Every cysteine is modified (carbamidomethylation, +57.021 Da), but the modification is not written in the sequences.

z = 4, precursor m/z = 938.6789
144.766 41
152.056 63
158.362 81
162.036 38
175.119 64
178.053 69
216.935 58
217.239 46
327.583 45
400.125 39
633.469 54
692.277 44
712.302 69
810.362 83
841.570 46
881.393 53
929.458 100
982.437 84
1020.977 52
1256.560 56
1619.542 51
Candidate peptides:
* EAGCAQLFNCPVTAIRHDDDGVTIETADGEYQAK	low, 60%
* anything else	low, 40%
Observed mass: 3750.686 Da
Identified fragments: 982.437: y9, 810.362: y7, 712.302: b7-H2O, 881.393: y8, 1020.977: b18++, 400.125: b4-H2O

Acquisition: Material from Escherichia coli was analysed. Enzyme used for proteolysis: trypsin. The mass spectrometer was Q Exactive Plus. These are deconvoluted peaks, so an ion of higher charge, the precursor included, can appear at its 1+ m/z.